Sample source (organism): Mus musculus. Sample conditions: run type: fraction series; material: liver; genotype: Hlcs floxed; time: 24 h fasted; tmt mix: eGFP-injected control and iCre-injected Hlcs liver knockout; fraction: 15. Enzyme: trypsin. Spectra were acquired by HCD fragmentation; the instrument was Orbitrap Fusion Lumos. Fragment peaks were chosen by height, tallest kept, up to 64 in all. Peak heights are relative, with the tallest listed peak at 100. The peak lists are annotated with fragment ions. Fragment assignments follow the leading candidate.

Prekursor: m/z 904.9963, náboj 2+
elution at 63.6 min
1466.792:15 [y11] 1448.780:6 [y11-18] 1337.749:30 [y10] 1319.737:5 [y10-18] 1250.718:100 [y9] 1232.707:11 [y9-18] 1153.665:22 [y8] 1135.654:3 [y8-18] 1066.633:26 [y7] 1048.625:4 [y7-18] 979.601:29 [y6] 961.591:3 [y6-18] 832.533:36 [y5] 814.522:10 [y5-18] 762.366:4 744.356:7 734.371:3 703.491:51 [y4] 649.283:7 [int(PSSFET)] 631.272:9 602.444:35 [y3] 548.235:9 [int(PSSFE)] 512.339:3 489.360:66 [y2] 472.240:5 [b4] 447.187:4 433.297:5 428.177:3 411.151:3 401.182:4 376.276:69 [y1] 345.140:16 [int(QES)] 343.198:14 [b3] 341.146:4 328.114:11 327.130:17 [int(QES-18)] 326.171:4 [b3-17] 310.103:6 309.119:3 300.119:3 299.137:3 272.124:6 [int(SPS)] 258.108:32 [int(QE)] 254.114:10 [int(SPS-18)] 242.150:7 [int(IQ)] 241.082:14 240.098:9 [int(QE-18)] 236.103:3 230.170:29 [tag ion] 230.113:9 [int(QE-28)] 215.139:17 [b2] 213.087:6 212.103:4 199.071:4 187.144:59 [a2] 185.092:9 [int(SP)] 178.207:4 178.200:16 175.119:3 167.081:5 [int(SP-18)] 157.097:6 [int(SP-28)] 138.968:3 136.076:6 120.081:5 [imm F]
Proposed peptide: TIQESPSSFETLLK(tmt) (very high)
Chemical formula: C78[13C]4H134N17[15N]O27 | Theoretical neutral mass: 1807.9770 Da | Precursor error: +0.6 ppm | Bonds covered: 12 of 13 | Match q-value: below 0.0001 | Protein: Flavin-containing monooxygenase 1 (Fmo1, P50285) | Residues: 503-516 | Organism: Mus musculus | Residues whose order the peaks leave open: T1-I2